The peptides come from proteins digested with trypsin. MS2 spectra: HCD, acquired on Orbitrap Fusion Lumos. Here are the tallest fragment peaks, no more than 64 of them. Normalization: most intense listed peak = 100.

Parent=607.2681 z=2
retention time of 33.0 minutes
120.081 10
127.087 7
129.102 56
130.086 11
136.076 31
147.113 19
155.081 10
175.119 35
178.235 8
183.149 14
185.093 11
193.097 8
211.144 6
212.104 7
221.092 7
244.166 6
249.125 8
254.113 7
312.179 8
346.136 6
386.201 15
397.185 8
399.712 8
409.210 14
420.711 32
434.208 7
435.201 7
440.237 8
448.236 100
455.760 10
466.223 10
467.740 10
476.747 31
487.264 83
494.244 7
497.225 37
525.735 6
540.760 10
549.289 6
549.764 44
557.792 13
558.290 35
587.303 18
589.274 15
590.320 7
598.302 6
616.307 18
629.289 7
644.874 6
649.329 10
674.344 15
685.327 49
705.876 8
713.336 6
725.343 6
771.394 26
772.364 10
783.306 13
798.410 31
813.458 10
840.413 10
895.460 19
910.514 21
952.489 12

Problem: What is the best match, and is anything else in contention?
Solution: YGPLS[Phospho]EPGSAR - 99%

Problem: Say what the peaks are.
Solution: 448.24 y9-H3PO4++, 487.26 y5+, 685.33 y7-H3PO4+, 497.23 y9++, 175.12 y1+, 136.08 imm(Y), 476.75 y10-H3PO4++, 798.41 y8-H3PO4+, 895.46 y9-H3PO4+, 616.31 y6+, 183.15 int(PL-CO), 783.31 y7+, 952.49 y10-H3PO4+, 155.08 int(GP), 193.10 a2+, 399.71 y8-H3PO4++, 127.09 int(GP-CO), 629.29 b6-H3PO4+, 221.09 b2+, 525.74 y10++, 598.30 y6-H2O+, 211.14 int(PL)

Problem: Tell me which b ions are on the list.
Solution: b2.

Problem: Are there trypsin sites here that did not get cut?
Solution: No, none.